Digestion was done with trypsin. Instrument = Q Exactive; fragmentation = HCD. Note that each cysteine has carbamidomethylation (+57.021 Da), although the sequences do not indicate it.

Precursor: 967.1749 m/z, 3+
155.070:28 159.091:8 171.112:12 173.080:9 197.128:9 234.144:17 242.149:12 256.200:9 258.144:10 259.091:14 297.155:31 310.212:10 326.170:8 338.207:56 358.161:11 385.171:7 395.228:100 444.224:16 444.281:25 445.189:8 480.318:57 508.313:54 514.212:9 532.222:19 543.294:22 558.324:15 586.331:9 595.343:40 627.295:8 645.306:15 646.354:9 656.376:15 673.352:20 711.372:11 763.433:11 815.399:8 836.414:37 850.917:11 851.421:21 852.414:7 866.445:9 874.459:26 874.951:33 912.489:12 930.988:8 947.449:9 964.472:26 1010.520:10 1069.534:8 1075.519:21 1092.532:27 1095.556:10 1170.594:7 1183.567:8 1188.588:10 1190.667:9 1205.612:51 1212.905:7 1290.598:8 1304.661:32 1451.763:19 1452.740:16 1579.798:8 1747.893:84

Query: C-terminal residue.
Residue: lysine (K).

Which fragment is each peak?
234.144 y2 | 444.281 y4 | 558.324 y5 | 673.352 y6 | 836.414 y7 | 964.472 y8 | 1092.532 y9 | 1205.612 y10 | 1451.763 y12 | 1579.798 y13 | 1747.893 y15 | 874.459 y15 2+ | 930.988 y16 2+ | 338.207 b3 | 395.228 b4 | 508.313 b5 | 595.343 b6 | 947.449 y8-NH3 | 1188.588 y10-NH3 | 763.433 b8-H2O | 197.128 a2 | 310.212 a3 | 480.318 a5 | 171.112 int(LG) | 242.149 int(LQ) | 258.144 int(GIS) | 259.091 int(EE) | 297.155 int(PAQ) | 358.161 int(VEE) | 444.224 int(PAQF) | 445.189 int(SVEE) | 543.294 int(PAQFV) | 656.376 int(PAQFVL)

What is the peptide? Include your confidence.
[-17.0265]-QLLGISSVEEIPAQFVLQQYDNPLSK 99%

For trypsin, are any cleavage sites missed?
No missed sites.

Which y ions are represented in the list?
y2, y4, y5, y6, y7, y8, y9, y10, y12, y13, y15 and y16.

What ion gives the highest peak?
The identity of the m/z 395.228 peak is b4: the first 4 residues (QLLG), charge 1+.

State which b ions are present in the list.
b3, b4, b5 and b6.